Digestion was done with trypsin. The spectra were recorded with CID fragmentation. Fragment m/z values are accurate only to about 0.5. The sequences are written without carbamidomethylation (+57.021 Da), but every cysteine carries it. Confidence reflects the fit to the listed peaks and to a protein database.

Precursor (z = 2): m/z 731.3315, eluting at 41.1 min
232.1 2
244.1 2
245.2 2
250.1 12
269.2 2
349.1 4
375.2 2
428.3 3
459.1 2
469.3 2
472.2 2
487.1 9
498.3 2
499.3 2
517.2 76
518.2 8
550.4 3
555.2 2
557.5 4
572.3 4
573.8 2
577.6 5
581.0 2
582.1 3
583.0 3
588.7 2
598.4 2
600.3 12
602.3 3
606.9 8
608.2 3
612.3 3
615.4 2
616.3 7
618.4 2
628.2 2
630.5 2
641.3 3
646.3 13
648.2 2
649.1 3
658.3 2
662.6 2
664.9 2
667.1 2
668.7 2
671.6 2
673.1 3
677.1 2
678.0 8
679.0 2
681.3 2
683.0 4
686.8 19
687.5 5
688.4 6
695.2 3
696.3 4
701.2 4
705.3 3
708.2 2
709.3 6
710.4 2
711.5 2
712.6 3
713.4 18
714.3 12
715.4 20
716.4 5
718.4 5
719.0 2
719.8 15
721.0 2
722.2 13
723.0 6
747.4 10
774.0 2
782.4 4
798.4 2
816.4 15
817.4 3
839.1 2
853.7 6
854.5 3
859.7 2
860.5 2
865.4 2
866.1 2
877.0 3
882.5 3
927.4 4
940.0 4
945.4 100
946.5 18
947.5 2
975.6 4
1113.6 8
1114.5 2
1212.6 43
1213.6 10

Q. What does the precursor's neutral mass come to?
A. Computed: 1460.648 Da. Method: (m/z − 1.00728) × 2.

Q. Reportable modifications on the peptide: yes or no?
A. No modification to report.

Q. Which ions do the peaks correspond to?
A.
ion	m/z
y(2)	250.1
y(3)	349.1
b(5)	487.1
y(5)-H2O	499.3
y(5)	517.2
y(5)+i	518.2
b(6)	602.3
b(12)(2+)	606.9
y(6)	646.3
b(13)(2+) or y(13)-H2O(2+)	686.8
b(7)	715.4
b(7)+i	716.4
precursor-H2O(2+)	722.2
y(7)	747.4
b(8)	816.4
b(8)+i	817.4
b(9)-H2O	927.4
b(9)	945.4
b(9)+i	946.5
y(9)	975.6
b(11)	1113.6
b(11)+i	1114.5
b(12)	1212.6
b(12)+i	1213.6

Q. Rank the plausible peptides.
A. AGDKDDITEPAVCA, high

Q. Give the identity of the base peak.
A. Peak m/z 945.4 -> b(9): the first 9 residues (AGDKDDITE), charge 1+.

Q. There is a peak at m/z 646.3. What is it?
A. The peak at m/z 646.3 is the ion y(6), which here means the last 6 residues (EPAVCA), charge 1+.